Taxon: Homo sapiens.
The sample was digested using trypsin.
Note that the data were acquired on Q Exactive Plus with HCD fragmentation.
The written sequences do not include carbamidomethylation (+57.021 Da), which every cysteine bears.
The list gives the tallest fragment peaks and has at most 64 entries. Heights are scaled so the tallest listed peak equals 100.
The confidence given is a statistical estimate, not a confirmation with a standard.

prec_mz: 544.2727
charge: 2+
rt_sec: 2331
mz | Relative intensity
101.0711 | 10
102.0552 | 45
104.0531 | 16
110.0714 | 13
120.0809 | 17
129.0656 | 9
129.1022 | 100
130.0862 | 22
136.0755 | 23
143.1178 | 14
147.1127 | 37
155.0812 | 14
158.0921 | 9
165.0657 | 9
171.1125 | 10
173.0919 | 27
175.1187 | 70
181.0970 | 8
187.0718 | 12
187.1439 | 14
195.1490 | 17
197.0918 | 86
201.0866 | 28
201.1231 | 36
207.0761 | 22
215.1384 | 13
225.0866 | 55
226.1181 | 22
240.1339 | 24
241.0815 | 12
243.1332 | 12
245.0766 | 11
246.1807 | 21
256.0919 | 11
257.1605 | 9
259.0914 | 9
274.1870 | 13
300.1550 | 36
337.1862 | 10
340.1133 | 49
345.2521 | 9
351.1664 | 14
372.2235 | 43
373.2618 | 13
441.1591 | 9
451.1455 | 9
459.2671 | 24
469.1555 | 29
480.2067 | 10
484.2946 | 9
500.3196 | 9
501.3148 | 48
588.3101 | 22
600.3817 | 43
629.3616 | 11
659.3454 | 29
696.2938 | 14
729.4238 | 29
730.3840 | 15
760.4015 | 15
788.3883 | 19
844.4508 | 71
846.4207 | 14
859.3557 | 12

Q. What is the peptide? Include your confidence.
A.
* EGLEAEGGGLR | 99%

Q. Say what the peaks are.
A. 102.0552 is a1; 158.0921 is y1-17; 175.1187 is y1; 187.0718 is b2; 300.1550 is b3; 459.2671 is y5; 588.3101 is y6; 659.3454 is y7; 788.3883 is y8